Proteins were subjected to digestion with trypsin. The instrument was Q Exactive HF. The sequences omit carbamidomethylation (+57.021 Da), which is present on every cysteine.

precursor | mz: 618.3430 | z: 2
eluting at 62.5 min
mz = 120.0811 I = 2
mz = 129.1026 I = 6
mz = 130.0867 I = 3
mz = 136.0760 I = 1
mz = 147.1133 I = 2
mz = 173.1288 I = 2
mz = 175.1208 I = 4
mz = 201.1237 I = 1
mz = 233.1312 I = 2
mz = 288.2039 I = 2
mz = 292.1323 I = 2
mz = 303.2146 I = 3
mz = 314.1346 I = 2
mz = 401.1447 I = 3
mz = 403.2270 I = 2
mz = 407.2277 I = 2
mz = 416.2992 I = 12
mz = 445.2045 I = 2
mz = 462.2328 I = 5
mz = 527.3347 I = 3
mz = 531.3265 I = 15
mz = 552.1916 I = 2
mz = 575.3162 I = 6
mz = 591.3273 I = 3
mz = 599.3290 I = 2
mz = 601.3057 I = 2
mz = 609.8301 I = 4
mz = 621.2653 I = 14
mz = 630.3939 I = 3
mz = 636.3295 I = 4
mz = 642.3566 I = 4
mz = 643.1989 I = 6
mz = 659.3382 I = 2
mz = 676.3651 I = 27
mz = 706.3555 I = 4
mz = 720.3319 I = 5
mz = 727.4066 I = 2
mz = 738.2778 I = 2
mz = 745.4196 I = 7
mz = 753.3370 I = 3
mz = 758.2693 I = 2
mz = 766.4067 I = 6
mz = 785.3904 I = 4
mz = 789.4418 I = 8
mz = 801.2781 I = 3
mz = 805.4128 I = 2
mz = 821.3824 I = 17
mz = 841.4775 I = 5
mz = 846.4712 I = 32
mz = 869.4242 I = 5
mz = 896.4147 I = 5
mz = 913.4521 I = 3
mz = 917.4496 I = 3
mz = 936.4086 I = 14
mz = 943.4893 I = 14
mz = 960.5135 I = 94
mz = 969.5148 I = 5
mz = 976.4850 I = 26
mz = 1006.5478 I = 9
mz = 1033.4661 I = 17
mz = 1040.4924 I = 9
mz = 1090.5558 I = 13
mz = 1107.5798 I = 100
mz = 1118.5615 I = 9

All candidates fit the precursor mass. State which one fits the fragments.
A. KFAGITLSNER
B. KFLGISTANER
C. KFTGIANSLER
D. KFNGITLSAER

Answer: D
Series b and y, matched ions: 3 for A, 3 for B, 3 for C and 8 for D.

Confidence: very high
Peak assignments: 175.12 is y1 | 462.23 is y4 | 575.32 is y5 | 676.37 is y6 | 789.44 is y7 | 846.47 is y8 | 960.51 is y9 | 1107.58 is y10 | 445.20 is y4-NH3 | 659.34 is y6-NH3 | 943.49 is y9-NH3 | 1090.56 is y10-NH3 | 609.83 is p-NH3^2+ | 173.13 is internal LS-CO | 201.12 is internal LS | 120.08 is immonium F